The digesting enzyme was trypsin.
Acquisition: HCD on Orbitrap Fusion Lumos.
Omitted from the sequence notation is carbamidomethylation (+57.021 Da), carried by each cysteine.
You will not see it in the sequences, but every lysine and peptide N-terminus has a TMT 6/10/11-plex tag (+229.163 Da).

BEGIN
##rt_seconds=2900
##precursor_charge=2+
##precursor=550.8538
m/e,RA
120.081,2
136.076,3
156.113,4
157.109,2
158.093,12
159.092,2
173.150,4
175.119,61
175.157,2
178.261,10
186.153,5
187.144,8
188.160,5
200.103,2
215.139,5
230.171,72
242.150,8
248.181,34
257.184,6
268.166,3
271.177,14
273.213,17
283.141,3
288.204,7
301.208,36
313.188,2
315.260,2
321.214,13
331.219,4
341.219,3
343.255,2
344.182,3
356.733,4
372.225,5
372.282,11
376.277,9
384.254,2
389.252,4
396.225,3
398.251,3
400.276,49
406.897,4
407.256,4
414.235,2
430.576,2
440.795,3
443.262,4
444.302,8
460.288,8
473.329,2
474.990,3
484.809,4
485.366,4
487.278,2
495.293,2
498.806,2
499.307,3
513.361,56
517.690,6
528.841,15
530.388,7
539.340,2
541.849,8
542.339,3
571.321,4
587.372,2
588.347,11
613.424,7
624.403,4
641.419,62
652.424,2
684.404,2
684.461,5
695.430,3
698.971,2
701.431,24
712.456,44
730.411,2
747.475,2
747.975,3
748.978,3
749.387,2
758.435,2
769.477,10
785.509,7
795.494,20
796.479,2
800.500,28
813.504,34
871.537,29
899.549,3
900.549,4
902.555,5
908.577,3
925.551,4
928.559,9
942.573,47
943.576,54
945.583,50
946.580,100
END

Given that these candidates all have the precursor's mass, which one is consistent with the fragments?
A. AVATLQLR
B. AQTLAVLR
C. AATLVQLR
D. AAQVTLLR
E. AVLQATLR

It's E: AVLQATLR. b and y ions matched to peaks: 7 for A, 5 for B, 5 for C, 5 for D and 13 for E.

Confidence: 99%
Fragment matches:
230.171,cleaved tag
641.419,b4
175.119,y1
513.361,b3
400.276,b2
712.456,b5
301.208,b1
813.504,b6
800.500,y7
701.431,y6
795.494,b6-H2O
273.213,a1
271.177,y2-NH3
158.093,y1-NH3
372.282,a2
588.347,y5
541.849,precursor-H2O²⁺
187.144,int(TL-CO)
460.288,y4
242.150,int(LQ)
785.509,a6
613.424,a4
288.204,y2
684.461,a5
372.225,y3-NH3
215.139,int(TL)
485.366,a3
443.262,y4-NH3
571.321,y5-NH3
389.252,y3
908.577,b7-H2O
341.219,int(VLQ)
695.430,b5-NH3
542.339,precursor-NH3²⁺
796.479,b6-NH3
313.188,int(LQA)
157.109,y1-H2O
200.103,int(QA)
414.235,int(LQAT)
684.404,y6-NH3